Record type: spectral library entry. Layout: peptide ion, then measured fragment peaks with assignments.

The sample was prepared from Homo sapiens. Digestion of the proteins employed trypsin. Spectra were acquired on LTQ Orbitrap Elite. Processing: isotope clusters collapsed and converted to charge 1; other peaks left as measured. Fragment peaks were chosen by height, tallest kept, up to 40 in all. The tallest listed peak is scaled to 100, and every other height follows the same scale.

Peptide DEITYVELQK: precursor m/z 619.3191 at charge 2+
* 120.081 -> 9
* 129.102 -> 17 y1-H2O
* 136.076 -> 10 immonium Y
* 159.092 -> 40
* 175.119 -> 9
* 178.053 -> 9
* 181.062 -> 9
* 199.070 -> 9
* 215.139 -> 15 IT internal
* 216.100 -> 7
* 217.082 -> 53 a2
* 230.113 -> 13
* 238.198 -> 8
* 245.077 -> 93 b2
* 246.124 -> 7
* 258.143 -> 7 y2-NH3
* 275.171 -> 15 y2
* 303.177 -> 7
* 312.154 -> 10
* 326.177 -> 8
* 358.164 -> 13 b3
* 388.254 -> 10 y3
* 402.249 -> 8
* 441.199 -> 10 b4-H2O
* 487.247 -> 7
* 517.300 -> 20 y4
* 531.282 -> 10
* 609.814 -> 8
* 616.366 -> 20 y5
* 646.318 -> 9
* 717.366 -> 15
* 779.430 -> 45 y6
* 804.396 -> 21
* 814.160 -> 7
* 865.625 -> 8
* 880.474 -> 100 y7
* 964.421 -> 18
* 993.556 -> 18 y8
* 1051.453 -> 23
* 1198.667 -> 16
Reliability: 99%

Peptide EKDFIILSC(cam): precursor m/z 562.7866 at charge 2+
* 120.081 -> 17 immonium F
* 133.043 -> 20 immonium C(cam)
* 136.076 -> 12
* 179.048 -> 100 y1
* 248.070 -> 17 y2-H2O
* 250.962 -> 11
* 266.081 -> 91 y2
* 321.506 -> 11
* 380.157 -> 12
* 475.004 -> 14
* 492.247 -> 13 y4
* 615.319 -> 13 b5-H2O
* 746.403 -> 14 b6
Reliability: 99%

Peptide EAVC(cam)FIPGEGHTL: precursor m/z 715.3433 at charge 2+
* 110.071 -> 2 immonium H
* 120.081 -> 4 immonium F
* 133.043 -> 8 immonium C(cam)
* 155.081 -> 2 PG internal
* 159.092 -> 3
* 173.092 -> 6 a2
* 183.077 -> 5 b2-H2O
* 201.087 -> 16 b2
* 203.103 -> 2
* 260.106 -> 6 VC(cam) internal
* 280.110 -> 4 C(cam)F-CO internal
* 282.145 -> 4 b3-H2O
* 300.155 -> 17 b3
* 308.106 -> 9 C(cam)F internal
* 316.169 -> 3
* 351.165 -> 5
* 370.210 -> 2 y3
* 407.174 -> 6 VC(cam)F internal
* 417.175 -> 2
* 421.191 -> 5 C(cam)FI internal
* 427.230 -> 3 y4
* 442.174 -> 7 b4-H2O
* 450.210 -> 3
* 460.186 -> 4 b4
* 478.204 -> 10 PGEGH internal
* 498.233 -> 6
* 508.185 -> 5
* 561.241 -> 6
* 579.254 -> 8 PGEGHT internal
* 589.243 -> 4 b5-H2O
* 607.254 -> 6 b5
* 613.293 -> 4 y6
* 621.270 -> 3
* 692.335 -> 19 y7-H2O
* 710.346 -> 100 y7
* 805.418 -> 2 y8-H2O
* 823.430 -> 14 y8
* 970.497 -> 9 y9
* 1130.558 -> 10
* 1131.540 -> 7
Reliability: 99%